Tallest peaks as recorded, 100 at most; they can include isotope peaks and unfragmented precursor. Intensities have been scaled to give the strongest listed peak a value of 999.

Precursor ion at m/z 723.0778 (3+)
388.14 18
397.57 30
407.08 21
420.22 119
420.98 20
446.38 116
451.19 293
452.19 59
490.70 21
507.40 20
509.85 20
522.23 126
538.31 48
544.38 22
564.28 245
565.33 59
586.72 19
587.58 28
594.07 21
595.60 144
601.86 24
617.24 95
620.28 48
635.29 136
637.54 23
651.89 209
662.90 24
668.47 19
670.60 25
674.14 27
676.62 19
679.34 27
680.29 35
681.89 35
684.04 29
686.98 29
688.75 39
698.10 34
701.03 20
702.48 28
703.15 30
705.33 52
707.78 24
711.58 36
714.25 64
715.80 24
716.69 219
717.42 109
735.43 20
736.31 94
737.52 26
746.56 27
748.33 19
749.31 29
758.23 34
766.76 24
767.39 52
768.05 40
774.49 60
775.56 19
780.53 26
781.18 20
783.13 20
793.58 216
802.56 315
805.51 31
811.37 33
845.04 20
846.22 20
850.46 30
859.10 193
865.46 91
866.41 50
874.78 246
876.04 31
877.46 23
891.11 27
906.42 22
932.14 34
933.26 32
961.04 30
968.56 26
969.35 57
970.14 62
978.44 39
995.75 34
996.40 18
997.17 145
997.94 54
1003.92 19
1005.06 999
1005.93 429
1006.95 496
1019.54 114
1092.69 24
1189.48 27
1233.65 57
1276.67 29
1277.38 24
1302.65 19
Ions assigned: b12++ 802.56, y1 451.19, y13++ 874.78, y2 564.28, b12-H2O++ 793.58, b9++ 651.89, b13++ 859.10, b8++ 595.60, y3 635.29, b1 420.22, b5++ 446.38, y3-H2O 617.24, y4 736.31, y5 865.46, y11++ 774.49, y1 isotope 452.19, y2 isotope 565.33, y5 isotope 866.41, b3 620.28, y6 978.44, y9 1276.67, b8 1189.48, b11++ 766.76, b9 1302.65
ID: [TMTpro]-DAERDALNIETAIK[TMTpro], probability 0.99
Mods: a TMTpro tag on the N-terminus and a TMTpro tag on K14; Molecular formula: C81[13C]14H161N21[15N]4O31; Precursor error: -1.2 ppm; Matched intensity: 39%; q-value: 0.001; Neutral mass: 2166.212 Da; Cleavage: one end was not made by the enzyme

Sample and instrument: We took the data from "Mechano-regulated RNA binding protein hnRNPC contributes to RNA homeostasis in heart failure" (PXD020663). In terms of species, the sample is from Homo sapiens. The proteins underwent trypsin digestion. MS/MS on Orbitrap Fusion Lumos, fragmentation by CID. Low-resolution MS/MS; allow 0.5 m/z on fragment masses.